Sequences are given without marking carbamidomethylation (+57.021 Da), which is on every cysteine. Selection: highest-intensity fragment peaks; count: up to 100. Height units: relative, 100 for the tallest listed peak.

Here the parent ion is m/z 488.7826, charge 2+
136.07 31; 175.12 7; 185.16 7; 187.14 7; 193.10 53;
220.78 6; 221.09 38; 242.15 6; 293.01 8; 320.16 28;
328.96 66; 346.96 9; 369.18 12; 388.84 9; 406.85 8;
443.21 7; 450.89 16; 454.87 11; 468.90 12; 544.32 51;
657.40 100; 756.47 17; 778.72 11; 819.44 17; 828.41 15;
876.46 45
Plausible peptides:
1. GYVIQLQR 95%
Mods: none; Chemical formula: C44H73N13O12; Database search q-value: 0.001
Fragment matches: y_1+ (175.12); y_4+ (544.32); y_5+ (657.40); y_6+ (756.47); b_2+ (221.09); b_3+ (320.16); a_2+ (193.10); internal IQ (242.15); imm. Y (136.07)

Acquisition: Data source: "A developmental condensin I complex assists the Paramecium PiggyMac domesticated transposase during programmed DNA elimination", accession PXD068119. Taxon: Paramecium tetraurelia. The digesting enzyme was trypsin. The mass spectrometer used for acquisition was timsTOF Pro 2.